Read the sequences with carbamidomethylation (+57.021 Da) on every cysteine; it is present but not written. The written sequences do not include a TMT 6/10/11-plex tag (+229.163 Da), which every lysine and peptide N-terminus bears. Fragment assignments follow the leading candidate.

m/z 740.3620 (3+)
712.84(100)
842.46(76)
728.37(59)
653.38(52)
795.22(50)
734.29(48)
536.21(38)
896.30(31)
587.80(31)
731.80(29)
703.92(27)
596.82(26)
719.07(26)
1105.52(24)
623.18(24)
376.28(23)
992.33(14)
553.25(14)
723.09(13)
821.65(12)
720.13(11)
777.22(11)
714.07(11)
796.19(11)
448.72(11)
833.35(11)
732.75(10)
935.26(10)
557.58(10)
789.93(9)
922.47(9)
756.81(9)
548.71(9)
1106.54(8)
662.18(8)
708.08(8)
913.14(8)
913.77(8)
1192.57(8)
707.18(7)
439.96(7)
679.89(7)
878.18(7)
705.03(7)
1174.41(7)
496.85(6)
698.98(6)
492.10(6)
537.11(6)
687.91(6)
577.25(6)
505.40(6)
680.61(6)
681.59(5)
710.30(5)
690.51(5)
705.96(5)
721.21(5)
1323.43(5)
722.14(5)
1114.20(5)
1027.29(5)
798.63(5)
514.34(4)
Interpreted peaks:
- 376.28: y_1
- 536.21: y_2
- 623.18: y_3
- 795.22: y_5
- 896.30: y_6
- 448.72: y_6++
- 1027.29: y_7
- 514.34: y_7++
- 557.58: y_8++
- 756.81: y_12++
- 707.18: b_4
- 935.26: b_6
- 992.33: b_7
- 1105.52: b_8
- 553.25: b_8++
- 1192.57: b_9
- 596.82: b_9++
- 1323.43: b_10
- 662.18: b_10++
- 712.84: b_11++
- 842.46: b_14++
- 922.47: b_15++
- 777.22: y_5-H2O
- 548.71: y_8-H2O++
- 1174.41: b_9-H2O
- 587.80: b_9-H2O++
- 653.38: b_10-H2O++
- 703.92: b_11-H2O++
- 789.93: b_13-H2O++
- 833.35: b_14-H2O++
- 734.29: precursor-H2O+++
- 537.11: y_2 13C
- 796.19: y_5 13C
- 1106.54: b_8 13C
Best hit: NFTDDLGLSMTGDSCK
Estimated confidence: 99%
Other possibilities: none in contention
PTMs: only the fixed ones | Theoretical neutral mass: 2218.0652 Da | Bond coverage: 10 of 15 | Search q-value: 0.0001 | Stretches of unproven order: N1-D4, D5-L6, G12-D13

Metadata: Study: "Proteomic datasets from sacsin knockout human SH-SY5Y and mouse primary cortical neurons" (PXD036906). In terms of species, the sample is from Mus musculus. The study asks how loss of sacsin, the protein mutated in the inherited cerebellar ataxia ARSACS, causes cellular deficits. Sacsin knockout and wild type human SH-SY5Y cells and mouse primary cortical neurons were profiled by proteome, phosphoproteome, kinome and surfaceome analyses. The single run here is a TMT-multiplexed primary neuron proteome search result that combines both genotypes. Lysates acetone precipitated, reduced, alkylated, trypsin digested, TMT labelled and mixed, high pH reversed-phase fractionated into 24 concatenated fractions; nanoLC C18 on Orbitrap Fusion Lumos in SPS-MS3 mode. Cleaved with trypsin. Ions fragmented via CID. MS2 resolution: low (0.5 m/z tolerance).